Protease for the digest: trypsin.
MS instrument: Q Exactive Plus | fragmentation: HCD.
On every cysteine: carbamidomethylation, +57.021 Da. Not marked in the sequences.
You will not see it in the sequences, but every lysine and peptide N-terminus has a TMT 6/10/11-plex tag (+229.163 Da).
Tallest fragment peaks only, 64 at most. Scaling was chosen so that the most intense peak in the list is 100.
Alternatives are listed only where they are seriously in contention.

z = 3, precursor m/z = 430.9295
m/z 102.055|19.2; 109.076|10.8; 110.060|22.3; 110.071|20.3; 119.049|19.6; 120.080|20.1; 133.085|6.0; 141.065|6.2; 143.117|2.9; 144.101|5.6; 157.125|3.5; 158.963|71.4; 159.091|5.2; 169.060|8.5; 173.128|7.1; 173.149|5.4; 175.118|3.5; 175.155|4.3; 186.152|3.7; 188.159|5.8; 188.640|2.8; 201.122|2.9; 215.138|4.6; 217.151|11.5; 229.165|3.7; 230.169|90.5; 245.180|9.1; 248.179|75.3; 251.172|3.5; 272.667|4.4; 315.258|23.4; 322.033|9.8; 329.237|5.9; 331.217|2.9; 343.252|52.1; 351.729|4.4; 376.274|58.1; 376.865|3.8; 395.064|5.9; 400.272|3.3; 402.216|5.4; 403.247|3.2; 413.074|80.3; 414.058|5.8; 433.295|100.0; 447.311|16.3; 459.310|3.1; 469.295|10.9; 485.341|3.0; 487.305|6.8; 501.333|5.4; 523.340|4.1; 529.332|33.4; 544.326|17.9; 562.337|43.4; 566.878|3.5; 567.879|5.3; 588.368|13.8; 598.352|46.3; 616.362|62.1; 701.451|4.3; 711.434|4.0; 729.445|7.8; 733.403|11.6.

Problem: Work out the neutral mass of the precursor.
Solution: In daltons, 1289.767, from (m/z − 1.00728) × 3.

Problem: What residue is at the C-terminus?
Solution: Residue: lysine (K).

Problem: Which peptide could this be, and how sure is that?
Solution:
1) IWSLEGK: 98%

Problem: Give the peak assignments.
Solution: 102.055 -> immonium E, 159.091 -> immonium W, 173.128 -> SL-28 internal, 188.640 -> y1^2, 201.122 -> SL internal, 217.151 -> y2^2, 230.169 -> tag ion, 272.667 -> y3-18^2, 315.258 -> a1, 343.252 -> b1, 376.274 -> y1, 433.295 -> y2, 501.333 -> a2, 529.332 -> b2, 544.326 -> y3-18, 562.337 -> y3, 588.368 -> a3, 598.352 -> b3-18, 616.362 -> b3, 701.451 -> a4, 711.434 -> b4-18, 729.445 -> b4

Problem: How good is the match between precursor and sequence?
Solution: Expected m/z 430.9322; deviation -6.4 ppm.